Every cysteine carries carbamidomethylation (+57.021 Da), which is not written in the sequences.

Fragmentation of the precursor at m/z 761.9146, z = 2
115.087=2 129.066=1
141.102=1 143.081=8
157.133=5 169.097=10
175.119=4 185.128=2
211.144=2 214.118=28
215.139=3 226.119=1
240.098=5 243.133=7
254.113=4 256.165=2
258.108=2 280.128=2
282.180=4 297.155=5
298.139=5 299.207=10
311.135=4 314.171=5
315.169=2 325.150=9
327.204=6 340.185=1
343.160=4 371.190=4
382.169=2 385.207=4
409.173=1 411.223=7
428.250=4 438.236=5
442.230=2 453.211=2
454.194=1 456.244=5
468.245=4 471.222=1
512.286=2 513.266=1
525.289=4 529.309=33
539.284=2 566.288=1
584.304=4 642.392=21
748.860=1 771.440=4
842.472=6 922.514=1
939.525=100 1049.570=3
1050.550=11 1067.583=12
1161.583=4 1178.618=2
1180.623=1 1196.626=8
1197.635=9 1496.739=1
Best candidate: AAALEQPAELPASVR
Probability correct: 0.99
Molecular formula: C66H111N19O22; Precursor mass error: -0.3 ppm; Share of listed intensity explained: 90%; Protein: DNA repair protein complementing XP-A cells (XPA, P23025); Position in protein: 11-25; Protein's organism: Homo sapiens; Precursor neutral mass: 1521.815 Da
Fragment annotation:
m/z 115.087: a2
m/z 141.102: PA-CO internal
m/z 143.081: b2
m/z 157.133: AL-CO internal
m/z 169.097: PA internal
m/z 175.119: y1
m/z 185.128: AL internal
m/z 211.144: LP internal
m/z 214.118: b3
m/z 215.139: LE-CO internal
m/z 226.119: QP internal
m/z 240.098: EQ-H2O internal
m/z 243.133: LE internal
m/z 256.165: AAL internal
m/z 258.108: EQ internal
m/z 280.128: PAE-H2O internal
m/z 282.180: LPA internal
m/z 297.155: QPA internal
m/z 298.139: PAE internal
m/z 299.207: a4
m/z 314.171: ALE internal
m/z 327.204: b4
m/z 340.185: ELP internal
m/z 371.190: LEQ internal
m/z 385.207: AALE internal
m/z 411.223: PAEL internal
m/z 428.250: a5
m/z 438.236: b5-H2O
m/z 442.230: ALEQ internal
m/z 456.244: b5
m/z 468.245: LEQP internal
m/z 512.286: y5-NH3
m/z 525.289: y10-H2O(2+)
m/z 529.309: y5
m/z 566.288: b6-H2O
m/z 584.304: b6
m/z 642.392: y6
m/z 771.440: y7
m/z 842.472: y8
m/z 939.525: y9
m/z 1049.570: y10-H2O
m/z 1050.550: y10-NH3
m/z 1067.583: y10
m/z 1178.618: y11-H2O
m/z 1196.626: y11
m/z 1197.635: y11 iso1

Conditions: This sample is of Homo sapiens origin. Spectra were acquired by HCD fragmentation.